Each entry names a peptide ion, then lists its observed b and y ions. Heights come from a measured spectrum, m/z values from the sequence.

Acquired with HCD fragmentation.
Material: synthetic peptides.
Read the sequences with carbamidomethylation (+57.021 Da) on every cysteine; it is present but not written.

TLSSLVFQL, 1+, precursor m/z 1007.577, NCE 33
215.139 100 b2
260.160 43 y2
302.171 51 b3
389.203 57 b4
407.229 39 y3
502.287 75 b5
506.297 10 y4
601.356 45 b6
748.424 12 b7

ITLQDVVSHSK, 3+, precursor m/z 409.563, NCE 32
147.113 24 y1
215.139 55 b2
229.622 4 y4++
234.145 31 y2
279.156 6 y5++
371.204 38 y3
450.233 9 y8++
456.282 7 b4
458.236 100 y4
506.775 8 y9++
557.304 88 y5
571.309 10 b5
656.373 30 y6
771.400 73 y7
899.458 38 y8

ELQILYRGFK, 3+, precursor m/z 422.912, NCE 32
147.113 38 y1
243.134 5 b2
254.156 4 y4++
294.181 4 y2
335.687 36 y5++
351.203 8 y3
392.229 100 y6++
448.771 36 y7++
507.304 18 y4
512.801 6 y8++
569.343 2 y9++
670.367 83 y5
783.451 74 y6
896.535 11 y7

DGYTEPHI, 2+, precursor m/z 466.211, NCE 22
132.102 2 y1
173.056 9 b2
269.161 6 y2
298.656 3 y5++
336.119 19 b3
366.214 41 y3
380.187 26 y6++
408.698 1 y7++
437.167 7 b4
495.256 17 y4
566.209 2 b5
596.304 100 y5
759.367 15 y6
816.389 1 y7

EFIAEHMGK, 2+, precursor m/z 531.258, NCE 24
147.113 20 y1
204.134 6 y2
277.118 44 b2
335.175 8 y3
336.660 9 y6++
390.202 4 b3
393.202 25 y7++
466.737 15 y8++
601.276 27 y5
672.313 100 y6
785.397 72 y7
915.403 7 b8

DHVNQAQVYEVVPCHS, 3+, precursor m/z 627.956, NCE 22
106.050 3 y1
243.109 7 y2
250.600 10 y4++
253.093 1 b2
297.635 2 b5++
300.134 3 y5++
333.154 10 b6++
349.668 1 y6++
397.183 24 b7++
403.139 3 y3
414.189 2 y7++
446.717 32 b8++
466.204 2 b4
495.721 11 y8++
500.192 100 y4
528.249 15 b9++
545.255 2 y9++
592.770 45 b10++
594.263 7 b5
599.261 37 y5
642.304 31 b11++
665.300 11 b6
691.839 6 b12++
698.329 27 y6
793.359 33 b7
820.380 2 b14++
827.372 23 y7
892.427 38 b8
990.435 24 y8
1055.490 6 b9
1089.503 5 y9
1184.533 11 b10
1283.601 5 b11

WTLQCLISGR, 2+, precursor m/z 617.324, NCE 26
175.119 3 y1
232.140 15 y2
288.134 44 b2
319.172 60 y3
401.218 5 b3
417.219 7 y7++
432.257 35 y4
473.761 25 y8++
524.284 4 y9++
529.277 10 b4
545.341 26 y5
689.308 3 b5
705.371 75 y6
802.392 3 b6
833.430 69 y7
915.476 5 b7
946.514 100 y8
1047.562 36 y9

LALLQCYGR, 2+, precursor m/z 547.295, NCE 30
175.119 8 y1
185.128 54 b2
232.140 7 y2
298.213 41 b3
342.150 9 y5++
395.204 10 y3
398.692 10 y6++
411.297 3 b4
455.234 10 y7++
555.234 45 y4
683.293 100 y5
796.377 86 y6
862.449 2 b7
909.461 60 y7
980.498 26 y8

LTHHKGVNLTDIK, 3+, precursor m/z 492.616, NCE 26
147.113 16 y1
215.139 6 b2
260.197 77 y2
309.180 1 b5++
352.198 5 b3
387.224 3 b7++
444.246 3 b8++
476.271 3 y4
489.257 2 b4
494.295 2 y9++
500.788 7 b9++
551.312 3 b10++
562.825 18 y10++
589.356 3 y5
608.825 100 b11++
631.354 22 y11++
665.367 5 b12++
674.373 2 b6
681.878 8 y12++
703.398 4 y6
773.442 3 b7
859.488 3 y8
987.583 3 y9

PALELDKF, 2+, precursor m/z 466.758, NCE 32
166.086 59 y1
169.097 100 b2
282.181 30 b3
294.181 56 y2
409.208 23 y3
411.224 38 b4
522.292 31 y4
524.308 14 b5
639.335 29 b6
651.335 31 y5
764.419 54 y6
767.430 9 b7
835.456 64 y7

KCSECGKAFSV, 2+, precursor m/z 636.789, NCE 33
118.086 18 y1
205.118 100 y2
289.133 45 b2
352.187 18 y3
376.165 8 b3
425.681 10 b7++
461.199 53 b8++
505.208 18 b4
534.734 47 b9++
551.319 10 y5
578.250 18 b10++
608.340 18 y6
665.238 15 b5
722.260 35 b6
768.371 12 y7
850.355 35 b7
897.413 5 y8
921.392 23 b8
984.445 25 y9
1068.460 12 b9
1144.476 20 y10

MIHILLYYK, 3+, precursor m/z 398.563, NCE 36
147.113 60 y1
310.176 77 y2
382.191 100 b3
473.239 35 y3
475.279 8 y7++
495.275 23 b4
586.324 16 y4
608.359 7 b5
699.408 11 y5
812.492 7 y6

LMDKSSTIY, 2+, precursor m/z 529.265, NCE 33
182.081 100 y1
245.132 11 b2
295.165 10 y2
360.159 7 b3
488.254 9 b4
575.286 10 b5
662.318 5 b6
698.372 4 y6
763.365 48 b7
813.399 23 y7
876.450 10 b8
944.439 10 y8